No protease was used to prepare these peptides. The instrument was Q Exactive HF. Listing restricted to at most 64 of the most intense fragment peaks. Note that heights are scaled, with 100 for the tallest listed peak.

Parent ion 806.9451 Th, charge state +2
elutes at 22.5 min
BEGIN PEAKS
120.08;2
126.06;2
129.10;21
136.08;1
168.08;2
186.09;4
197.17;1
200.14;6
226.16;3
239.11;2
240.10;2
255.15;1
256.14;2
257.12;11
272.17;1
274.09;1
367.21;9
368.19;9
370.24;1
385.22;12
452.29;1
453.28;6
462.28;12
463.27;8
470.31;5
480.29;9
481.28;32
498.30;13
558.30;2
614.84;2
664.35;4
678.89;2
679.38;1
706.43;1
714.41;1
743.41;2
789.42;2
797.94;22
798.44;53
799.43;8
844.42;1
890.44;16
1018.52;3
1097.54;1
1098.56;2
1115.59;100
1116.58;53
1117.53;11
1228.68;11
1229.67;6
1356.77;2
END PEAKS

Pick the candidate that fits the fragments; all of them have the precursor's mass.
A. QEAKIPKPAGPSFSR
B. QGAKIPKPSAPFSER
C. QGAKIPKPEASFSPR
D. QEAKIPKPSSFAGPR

It is C, QGAKIPKPEASFSPR. b and y ions matched: 0 for A, 13 for B, 15 for C and 1 for D.

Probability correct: 99%
Identified fragments: y10 1115.59 | p-NH3(2+) 798.44 | y10 iso1 1116.58 | b5-NH3 481.28 | p-H2O(2+) 797.94 | y8 890.44 | b5 498.30 | b4 385.22 | b3 257.12 | y11 1228.68 | b4-H2O 367.21 | b5-H2O 480.29 | b4-NH3 368.19 | y11 iso1 1229.67 | internal-AK 200.14 | a5 470.31 | y6 664.35 | b2 186.09 | internal-PK 226.16 | y9 1018.52 | y10(2+) 558.30 | y10-NH3 1098.56 | b3-H2O 239.11 | b3-NH3 240.10 | y11(2+) 614.84 | y12(2+) 678.89 | b2-H2O 168.08 | y12 1356.77 | imm F 120.08 | y2 272.17 | y13(2+) 714.41 | y2-NH3 255.15 | b7-NH3 706.43